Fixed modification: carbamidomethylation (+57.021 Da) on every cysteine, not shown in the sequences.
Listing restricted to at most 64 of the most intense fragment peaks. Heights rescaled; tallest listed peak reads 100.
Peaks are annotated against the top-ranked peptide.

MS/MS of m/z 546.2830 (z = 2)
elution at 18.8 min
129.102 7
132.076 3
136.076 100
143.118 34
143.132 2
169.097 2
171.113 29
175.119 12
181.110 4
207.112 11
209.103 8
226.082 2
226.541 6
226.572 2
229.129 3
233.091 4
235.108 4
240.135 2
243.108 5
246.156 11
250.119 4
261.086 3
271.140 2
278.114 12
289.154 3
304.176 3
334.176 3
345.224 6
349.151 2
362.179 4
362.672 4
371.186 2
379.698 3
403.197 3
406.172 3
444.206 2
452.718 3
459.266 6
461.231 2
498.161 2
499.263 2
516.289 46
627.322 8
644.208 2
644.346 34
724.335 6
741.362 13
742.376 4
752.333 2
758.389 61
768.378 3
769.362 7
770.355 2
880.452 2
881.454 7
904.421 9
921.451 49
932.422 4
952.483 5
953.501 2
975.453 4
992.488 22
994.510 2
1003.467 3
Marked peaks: 175.119 [y1 +R]; 246.156 [y2 +A]; 345.224 [y3 +V]; 459.266 [y4 +N]; 516.289 [y5 +G]; 644.346 [y6 +Q]; 758.389 [y7 +N]; 379.698 [y7++]; 921.451 [y8 +Y]; 461.231 [y8++]; 992.488 [y9 +A]; 171.113 [b2 +VA]; 334.176 [b3 +Y]; 229.129 [y2-NH3]; 499.263 [y5-NH3]; 627.322 [y6-NH3]; 741.362 [y7-NH3]; 371.186 [y7-NH3++]; 904.421 [y8-NH3]; 452.718 [y8-NH3++]; 143.118 [a2]; 207.112 [internal-AY-CO]; 235.108 [internal-AY]; 243.108 [internal-NQ]; 250.119 [internal-YN-CO]; 271.140 [internal-GNV]; 278.114 [internal-YN]; 349.151 [internal-AYN]; 406.172 [internal-YNQ]; 136.076 [immonium Y]
Peptide call: VAYNQGNVAR
P(correct): 0.99
Modifications: none | Backbone bonds with an ion: 9 of 9 | Species: Fervidobacterium pennivorans | Neutral mass: 1090.551 Da | Specificity: one end was not made by the enzyme | Order taken from the database: none

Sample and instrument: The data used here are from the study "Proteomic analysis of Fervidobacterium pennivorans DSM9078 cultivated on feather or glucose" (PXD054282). Organism of origin: Fervidobacterium pennivorans DSM 9078. Conditions of this sample: strain: DSM 9078; genome: CP003260. The proteins were cleaved with trypsin. Acquisition was done on Orbitrap Exploris 480.